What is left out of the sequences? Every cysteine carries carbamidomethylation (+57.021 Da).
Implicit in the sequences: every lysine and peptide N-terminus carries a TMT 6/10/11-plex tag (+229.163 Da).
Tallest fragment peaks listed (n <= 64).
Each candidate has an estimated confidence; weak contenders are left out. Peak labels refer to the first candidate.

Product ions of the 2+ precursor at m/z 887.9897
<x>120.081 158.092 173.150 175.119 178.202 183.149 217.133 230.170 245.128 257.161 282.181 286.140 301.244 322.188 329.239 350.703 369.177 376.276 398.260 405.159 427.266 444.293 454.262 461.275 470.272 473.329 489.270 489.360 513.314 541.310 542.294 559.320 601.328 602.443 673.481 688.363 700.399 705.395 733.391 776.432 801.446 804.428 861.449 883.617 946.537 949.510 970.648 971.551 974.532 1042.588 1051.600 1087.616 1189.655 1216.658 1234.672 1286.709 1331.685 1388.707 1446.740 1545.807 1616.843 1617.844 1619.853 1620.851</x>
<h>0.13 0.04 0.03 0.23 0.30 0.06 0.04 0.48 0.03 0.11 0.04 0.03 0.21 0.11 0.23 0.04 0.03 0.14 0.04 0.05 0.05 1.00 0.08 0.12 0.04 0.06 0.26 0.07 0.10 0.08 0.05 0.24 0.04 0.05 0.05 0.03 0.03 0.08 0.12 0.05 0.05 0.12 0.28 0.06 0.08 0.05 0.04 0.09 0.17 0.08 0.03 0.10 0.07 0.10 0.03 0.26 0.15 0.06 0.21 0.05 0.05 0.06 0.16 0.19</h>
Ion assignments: 175.119 y(1) +R, 444.293 y(4) +GIV, 559.320 y(5) +N(+0.98), 688.363 y(6) +E, 801.446 y(7) +L, 971.551 y(9) +GI, 1042.588 y(10) +A, 1189.655 y(11) +F, 1286.709 y(12) +P, 1446.740 y(13) +C, 329.239 b(1) +V, 489.270 b(2) +C, 733.391 b(4) +PF, 804.428 b(5) +A, 861.449 b(6) +G, 974.532 b(7) +I, 1087.616 b(8) +L, 1216.658 b(9) +E, 1331.685 b(10) +N(+0.98), 1388.707 b(11) +G, 158.092 y(1)-NH3, 257.161 y(2)-NH3, 427.266 y(4)-NH3, 542.294 y(5)-NH3, 301.244 a(1), 461.275 a(2), 705.395 a(4), 776.432 a(5), 946.537 a(7), 217.133 int. PF-CO, 245.128 int. PF, 286.140 int. N(+0.98)GI, 405.159 int. CPF, 120.081 immonium F, 230.170 intact tag
Putative peptide: VCPFAGILEN(+0.98)GIVR
Match confidence: 99%
Mods: deamidation on N10
Monoisotopic mass: 1773.9650 Da
Mass error: -0.1 ppm
Explained intensity: 72%
Backbone bonds with an ion: 12 of 13
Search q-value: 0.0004
Precursor neutral mass: 1773.965 Da
Residues whose order the peaks leave open: I12-V13

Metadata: Species: Mus musculus. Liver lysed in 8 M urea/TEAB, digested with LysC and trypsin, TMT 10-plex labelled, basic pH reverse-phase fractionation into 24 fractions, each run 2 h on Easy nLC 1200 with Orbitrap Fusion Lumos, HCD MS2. The protease used was trypsin. Which instrument and fragmentation? Orbitrap Fusion Lumos and HCD.